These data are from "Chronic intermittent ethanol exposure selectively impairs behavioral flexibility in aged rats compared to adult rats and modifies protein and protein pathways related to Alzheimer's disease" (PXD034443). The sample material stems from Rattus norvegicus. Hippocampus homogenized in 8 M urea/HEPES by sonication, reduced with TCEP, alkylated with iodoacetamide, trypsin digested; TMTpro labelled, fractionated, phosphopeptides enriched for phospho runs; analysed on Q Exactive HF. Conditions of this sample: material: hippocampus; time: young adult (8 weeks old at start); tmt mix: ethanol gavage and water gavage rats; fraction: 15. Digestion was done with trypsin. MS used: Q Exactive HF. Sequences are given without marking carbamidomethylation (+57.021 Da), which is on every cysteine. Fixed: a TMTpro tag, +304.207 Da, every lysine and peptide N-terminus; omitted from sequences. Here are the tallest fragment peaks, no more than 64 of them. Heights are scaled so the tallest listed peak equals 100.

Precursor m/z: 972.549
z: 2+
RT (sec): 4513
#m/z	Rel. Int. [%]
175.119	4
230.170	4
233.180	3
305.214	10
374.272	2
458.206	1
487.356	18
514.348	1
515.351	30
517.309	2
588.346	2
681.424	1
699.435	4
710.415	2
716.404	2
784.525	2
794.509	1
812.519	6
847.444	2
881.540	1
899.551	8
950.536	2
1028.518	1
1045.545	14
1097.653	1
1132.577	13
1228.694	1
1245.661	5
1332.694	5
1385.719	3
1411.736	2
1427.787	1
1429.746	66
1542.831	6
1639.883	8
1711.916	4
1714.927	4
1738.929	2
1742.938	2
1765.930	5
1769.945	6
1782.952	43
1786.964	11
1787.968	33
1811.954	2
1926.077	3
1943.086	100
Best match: PLPSLSPTMQAGTIAR
Confidence in the match: 99%
Elemental formula: C79[13C]7H147N21[15N]2O25S
Explained intensity: 47%
Residues the ladder does not order: P7-T8, G12-A15
Ions assigned: y14 1429.746, b2 515.351, a2 487.356, y10 1045.545, y11 1132.577, whole tag 305.214, b6 899.551, y15 1542.831, b5 812.519, y13 1332.694, y12 1245.661, b4 699.435, y1 175.119, y14-H2O 1411.736, a5 784.525, a1 374.272, y6 588.346, y7 716.404, y5 517.309, y8 847.444, b6-H2O 881.540, b8 1097.653, b11 1427.787, b4-H2O 681.424, b9 1228.694, b5-H2O 794.509, y10-NH3 1028.518, int PTMQ 458.206